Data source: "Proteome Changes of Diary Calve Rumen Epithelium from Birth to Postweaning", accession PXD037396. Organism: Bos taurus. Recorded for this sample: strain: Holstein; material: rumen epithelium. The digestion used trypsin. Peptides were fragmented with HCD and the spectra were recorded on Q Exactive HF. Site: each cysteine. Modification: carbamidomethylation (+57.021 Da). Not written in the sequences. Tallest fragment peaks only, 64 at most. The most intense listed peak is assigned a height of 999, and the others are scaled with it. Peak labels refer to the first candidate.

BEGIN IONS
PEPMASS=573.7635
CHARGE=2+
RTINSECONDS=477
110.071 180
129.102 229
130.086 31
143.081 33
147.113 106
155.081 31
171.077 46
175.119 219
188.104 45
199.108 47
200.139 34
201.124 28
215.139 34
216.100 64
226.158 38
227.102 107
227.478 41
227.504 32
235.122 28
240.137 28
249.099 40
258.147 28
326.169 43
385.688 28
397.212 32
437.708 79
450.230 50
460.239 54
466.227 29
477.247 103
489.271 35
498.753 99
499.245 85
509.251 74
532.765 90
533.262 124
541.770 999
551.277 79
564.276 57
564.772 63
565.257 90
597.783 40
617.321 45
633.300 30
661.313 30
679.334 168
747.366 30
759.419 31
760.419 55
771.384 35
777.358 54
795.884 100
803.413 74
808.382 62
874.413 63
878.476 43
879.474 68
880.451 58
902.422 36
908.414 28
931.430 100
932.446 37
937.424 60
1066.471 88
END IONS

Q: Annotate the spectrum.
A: {"y1-18": 129.102, "y1-17": 130.086, "y1": 147.113, "a2": 188.104, "y2-18": 200.139, "y2-17": 201.124, "b2": 216.100, "y8^2+": 437.708, "y9^2+": 466.227, "y5": 489.271, "parent-17^2+": 565.257, "y6": 617.321, "y7": 777.358, "y8": 874.413, "y9": 931.430}

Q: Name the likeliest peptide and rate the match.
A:
#1 NTGPCQEAAAK	99%
Probable second peptide in the scan: KPEVAKEEEGATSSTR, 3+, precursor 573.62. Ions: y1 175.119, b2 226.158, y4 450.230, y5 551.277, y7 679.334, y8 808.382, y9 937.424, y10 1066.471